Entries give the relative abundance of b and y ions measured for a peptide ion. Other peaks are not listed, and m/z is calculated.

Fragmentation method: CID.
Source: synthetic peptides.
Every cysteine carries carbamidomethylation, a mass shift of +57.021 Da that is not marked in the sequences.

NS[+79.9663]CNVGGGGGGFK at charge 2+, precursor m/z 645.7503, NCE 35
'261.637': 1 (y6^2)
'282.049': 2 (b2)
'294.181': 2 (y2)
'408.224': 5 (y4)
'442.079': 2 (b3)
'465.246': 4 (y5)
'505.230': 5 (y11^2)
'522.267': 9 (y6)
'556.122': 5 (b4)
'579.289': 24 (y7)
'588.729': 10 (y12^2)
'636.310': 100 (y8)
'655.191': 6 (b5)
'712.212': 2 (b6)
'735.378': 15 (y9)
'849.421': 11 (y10)
'940.298': 2 (b10)
'1009.452': 6 (y11)
'1144.388': 1 (b12)

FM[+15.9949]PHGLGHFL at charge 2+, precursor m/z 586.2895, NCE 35
'279.170': 8 (y2)
'295.111': 18 (b2)
'390.711': 2 (y7^2)
'416.229': 3 (y3)
'439.238': 19 (y8^2)
'447.208': 13 (b8^2)
'473.251': 7 (y4)
'512.755': 5 (y9^2)
'520.742': 51 (b9^2)
'529.223': 18 (b4)
'643.356': 12 (y6)
'699.328': 6 (b6)
'756.350': 2 (b7)
'780.415': 3 (y7)
'877.468': 100 (y8)
'893.409': 14 (b8)

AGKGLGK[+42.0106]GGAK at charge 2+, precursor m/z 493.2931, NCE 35
'147.113': 1 (y1)
'218.150': 1 (y2)
'257.161': 7 (b3)
'275.171': 2 (y3)
'314.182': 8 (b4)
'332.193': 13 (y4)
'356.211': 1 (b8^2)
'384.722': 2 (b9^2)
'420.240': 2 (b10^2)
'427.266': 25 (b5)
'429.264': 61 (y9^2)
'457.775': 21 (y10^2)
'484.288': 43 (b6)
'502.298': 4 (y5)
'559.320': 50 (y6)
'654.393': 9 (b7)
'672.404': 19 (y7)
'711.415': 5 (b8)
'729.425': 100 (y8)
'768.436': 2 (b9)
'839.473': 11 (b10)
'857.520': 6 (y9)

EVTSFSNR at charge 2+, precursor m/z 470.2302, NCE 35
'175.119': 3 (y1)
'229.118': 11 (b2)
'289.162': 10 (y2)
'305.651': 3 (y5^2)
'330.166': 4 (b3)
'356.175': 53 (y6^2)
'376.194': 100 (y3)
'417.198': 1 (b4)
'523.262': 40 (y4)
'564.266': 4 (b5)
'610.294': 36 (y5)
'711.342': 36 (y6)

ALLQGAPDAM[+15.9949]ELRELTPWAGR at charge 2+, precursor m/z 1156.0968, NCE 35
'586.310': 20 (y5)
'773.396': 100 (y13^2)
'800.441': 20 (y7)
'929.484': 20 (y8)
'1198.669': 40 (y10)
'1545.784': 20 (y13)

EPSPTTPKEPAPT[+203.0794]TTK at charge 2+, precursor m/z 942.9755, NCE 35
'349.208': 3 (y3)
'613.283': 5 (b6)
'636.838': 1 (y10^2)
'687.362': 2 (y11^2)
'710.336': 1 (b7)
'750.388': 13 (y5)
'786.412': 21 (y13^2)
'819.399': 4 (b14^2)
'821.425': 6 (y6)
'829.928': 26 (y14^2)
'838.430': 4 (b8)
'869.923': 2 (b15^2)
'878.454': 100 (y15^2)
'918.478': 17 (y7)
'967.473': 9 (b9)
'1047.521': 6 (y8)
'1135.563': 8 (b11)
'1272.668': 32 (y10)
'1373.716': 4 (y11)
'1474.764': 1 (y12)
'1536.743': 4 (b13)
'1571.816': 2 (y13)

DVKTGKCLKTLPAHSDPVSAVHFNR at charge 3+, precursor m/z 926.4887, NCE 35
'343.198': 1 (b3)
'436.230': 2 (y3)
'444.245': 3 (b4)
'451.742': 2 (b8^2)
'501.267': 2 (b5)
'513.778': 6 (y9^2)
'515.789': 1 (b9^2)
'566.313': 1 (b10^2)
'573.289': 9 (y4)
'614.807': 2 (y11^2)
'622.855': 3 (b11^2)
'629.362': 3 (b6)
'672.358': 6 (y5)
'683.337': 10 (y12^2)
'706.900': 3 (b13^2)
'718.855': 3 (y13^2)
'743.395': 6 (y6)
'767.381': 30 (y14^2)
'775.430': 14 (b14^2)
'789.392': 3 (b7)
'818.946': 19 (b15^2)
'823.924': 7 (y15^2)
'830.427': 13 (y7)
'874.447': 9 (y16^2)
'876.459': 78 (b16^2)
'902.476': 6 (b8)
'929.495': 1 (y8)
'938.495': 3 (y17^2)
'974.520': 5 (b18^2)
'995.037': 6 (y18^2)
'1018.036': 2 (b19^2)
'1026.548': 100 (y9)
'1030.571': 7 (b9)
'1053.554': 4 (b20^2)
'1075.052': 14 (y19^2)
'1103.089': 9 (b21^2)
'1131.619': 2 (b10)
'1139.100': 2 (y20^2)
'1141.575': 12 (y10)
'1167.610': 16 (y21^2)
'1171.618': 4 (b22^2)
'1218.134': 19 (y22^2)
'1228.607': 19 (y11)
'1244.703': 17 (b11)
'1282.182': 3 (y23^2)
'1302.174': 2 (b24^2)
'1365.666': 4 (y12)
'1412.793': 4 (b13)
'1436.703': 1 (y13)
'1533.756': 6 (y14)
'1751.911': 2 (b16)

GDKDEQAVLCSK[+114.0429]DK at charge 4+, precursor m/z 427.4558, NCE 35
'131.574': 2 (y2^2)
'147.113': 4 (y1)
'173.056': 5 (b2)
'197.775': 1 (y4^3)
'251.118': 1 (y5^3)
'262.140': 7 (y2)
'273.114': 4 (b5^2)
'288.813': 3 (y6^3)
'296.158': 3 (y4^2)
'301.151': 4 (b3)
'321.836': 23 (y7^3)
'337.143': 34 (b6^2)
'345.515': 16 (y8^3)
'372.662': 35 (b7^2)
'376.174': 22 (y5^2)
'388.201': 4 (y9^3)
'416.178': 34 (b4)
'422.196': 2 (b8^2)
'432.716': 17 (y6^2)
'469.558': 7 (y11^3)
'478.738': 10 (b9^2)
'482.250': 100 (y7^2)
'504.278': 9 (y3)
'512.256': 38 (y12^3)
'517.769': 90 (y8^2)
'545.220': 17 (b5)
'550.598': 6 (y13^3)
'558.753': 3 (b10^2)
'581.798': 5 (y9^2)
'591.310': 25 (y4)
'602.269': 12 (b11^2)
'673.279': 8 (b6)
'744.316': 10 (b7)
'751.340': 14 (y5)
'843.384': 1 (b8)
'864.424': 5 (y6)

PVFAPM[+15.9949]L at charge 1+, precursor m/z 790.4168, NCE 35
'279.137': 3 (y2)
'344.197': 3 (b3)
'376.190': 100 (y3)
'415.234': 10 (b4)
'447.227': 16 (y4)
'512.287': 3 (b5)
'594.296': 10 (y5)
'659.322': 13 (b6)